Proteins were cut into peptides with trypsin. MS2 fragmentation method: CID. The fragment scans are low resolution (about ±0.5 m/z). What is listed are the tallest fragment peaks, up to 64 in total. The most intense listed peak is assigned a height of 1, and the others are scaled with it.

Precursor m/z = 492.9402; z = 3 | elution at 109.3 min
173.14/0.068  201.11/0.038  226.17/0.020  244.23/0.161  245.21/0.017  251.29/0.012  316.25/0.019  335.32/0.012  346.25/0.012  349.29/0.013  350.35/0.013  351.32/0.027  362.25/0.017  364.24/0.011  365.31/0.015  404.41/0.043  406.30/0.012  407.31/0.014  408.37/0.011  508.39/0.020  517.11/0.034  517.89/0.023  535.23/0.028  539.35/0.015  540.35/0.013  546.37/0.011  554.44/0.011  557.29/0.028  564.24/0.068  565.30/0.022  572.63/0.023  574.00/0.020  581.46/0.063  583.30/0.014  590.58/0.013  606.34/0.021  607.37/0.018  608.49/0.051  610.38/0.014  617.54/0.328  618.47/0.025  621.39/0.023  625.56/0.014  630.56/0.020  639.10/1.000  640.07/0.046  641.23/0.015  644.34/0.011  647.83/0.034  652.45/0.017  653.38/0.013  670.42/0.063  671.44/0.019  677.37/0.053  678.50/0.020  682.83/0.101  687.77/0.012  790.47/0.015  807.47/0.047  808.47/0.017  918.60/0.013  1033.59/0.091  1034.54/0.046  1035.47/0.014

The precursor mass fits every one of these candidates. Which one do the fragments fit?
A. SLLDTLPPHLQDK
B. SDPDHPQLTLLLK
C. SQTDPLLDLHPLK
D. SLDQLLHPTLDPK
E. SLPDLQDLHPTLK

The answer is D, SLDQLLHPTLDPK. Matched b and y ions: 4 for A, 1 for B, 1 for C, 13 for D and 3 for E.

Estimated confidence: firm, 99%
Ion assignments: 244.23 (y2); 1033.59 (y9); 581.46 (y10^2); 639.10 (y11^2); 201.11 (b2); 557.29 (b5); 617.54 (b11^2); 226.17 (y2-18); 508.39 (y9-18^2); 608.49 (b11-18^2); 173.14 (a2); 1034.54 (y9 iso1)